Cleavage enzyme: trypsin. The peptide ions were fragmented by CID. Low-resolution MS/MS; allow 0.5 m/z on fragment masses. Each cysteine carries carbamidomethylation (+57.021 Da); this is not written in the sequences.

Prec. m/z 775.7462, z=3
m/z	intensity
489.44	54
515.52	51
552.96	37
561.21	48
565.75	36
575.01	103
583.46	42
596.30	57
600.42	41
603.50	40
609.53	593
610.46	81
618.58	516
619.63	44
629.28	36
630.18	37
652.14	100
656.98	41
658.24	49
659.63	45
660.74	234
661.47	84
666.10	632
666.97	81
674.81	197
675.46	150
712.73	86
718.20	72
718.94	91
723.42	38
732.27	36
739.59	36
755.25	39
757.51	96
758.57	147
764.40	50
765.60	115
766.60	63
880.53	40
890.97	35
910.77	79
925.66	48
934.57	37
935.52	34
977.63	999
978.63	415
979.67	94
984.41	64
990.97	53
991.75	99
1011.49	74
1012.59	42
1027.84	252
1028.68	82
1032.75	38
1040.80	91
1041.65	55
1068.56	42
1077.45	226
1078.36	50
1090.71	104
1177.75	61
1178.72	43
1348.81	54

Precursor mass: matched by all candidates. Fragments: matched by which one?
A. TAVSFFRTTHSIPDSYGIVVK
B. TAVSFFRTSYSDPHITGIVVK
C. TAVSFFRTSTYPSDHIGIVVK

Option: A; peptide: TAVSFFRTTHSIPDSYGIVVK. b and y ions matched in the spectrum: 22 for A, 11 for B and 12 for C.

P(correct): 0.99
Assignments: y5 (515.52) | y7 (765.60) | y8 (880.53) | y9 (977.63) | y10 (1090.71) | y11 (1177.75) | y18²⁺ (1027.84) | y19²⁺ (1077.45) | b9 (1011.49) | b10²⁺ (575.01) | b11²⁺ (618.58) | b12 (1348.81) | b12²⁺ (674.81) | b13²⁺ (723.42) | b17²⁺ (934.57) | b19²⁺ (1040.80) | b11-H2O²⁺ (609.53) | b12-H2O²⁺ (666.10) | y6-NH3 or b18³⁺ (661.47) | y7 M+1 (766.60) | y9 M+1 (978.63) | b9 M+1 (1012.59) | y11 M+1 (1178.72)